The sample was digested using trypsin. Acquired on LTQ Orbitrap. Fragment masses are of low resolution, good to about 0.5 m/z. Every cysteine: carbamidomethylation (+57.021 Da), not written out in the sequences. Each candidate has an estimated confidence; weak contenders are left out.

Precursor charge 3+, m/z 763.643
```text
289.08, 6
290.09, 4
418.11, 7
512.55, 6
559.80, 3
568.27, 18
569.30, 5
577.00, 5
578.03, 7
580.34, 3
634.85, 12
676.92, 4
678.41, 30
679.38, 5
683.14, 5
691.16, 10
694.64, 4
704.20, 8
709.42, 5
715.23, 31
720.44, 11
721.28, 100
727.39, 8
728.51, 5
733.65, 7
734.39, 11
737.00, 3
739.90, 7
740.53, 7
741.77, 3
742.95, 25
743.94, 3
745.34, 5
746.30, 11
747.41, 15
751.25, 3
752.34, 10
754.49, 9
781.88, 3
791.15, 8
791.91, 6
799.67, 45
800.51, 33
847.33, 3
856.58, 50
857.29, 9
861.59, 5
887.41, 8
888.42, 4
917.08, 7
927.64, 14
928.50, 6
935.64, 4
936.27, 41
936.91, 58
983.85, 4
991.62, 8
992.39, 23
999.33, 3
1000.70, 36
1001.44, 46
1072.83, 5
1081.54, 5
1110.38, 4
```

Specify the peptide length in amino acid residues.
Its length is 19 residues.

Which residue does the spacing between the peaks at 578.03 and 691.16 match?
Difference 113.13, in line with leucine or isoleucine (L/I) (residue mass 113.08).

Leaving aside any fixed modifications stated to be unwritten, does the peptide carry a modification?
Yes, the peptide carries a heavy SILAC label on R19.

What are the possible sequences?
1. AGCECLNESDEHGFDNCLR(+6) [99%]

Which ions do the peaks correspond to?
y4 at 568.27, y7 at 887.41, y10++ at 634.85, y11++ at 678.41, y12++ at 742.95, y13++ at 799.67, y14++ at 856.58, y15++ at 936.27, y16++ at 1000.70, b3 at 289.08, b4 at 418.11, b5 at 578.03, b6 at 691.16, y15-H2O++ at 927.64, y17+++ or b13-H2O++ at 721.28, y16-NH3++ or y16-H2O++ at 992.39, y4 isotope at 569.30, y7 isotope at 888.42

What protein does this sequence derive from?
Thioredoxin-like protein 1 (Txnl1, Q8CDN6), residues 133 to 151.

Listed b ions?
b3, b4, b5 and b6.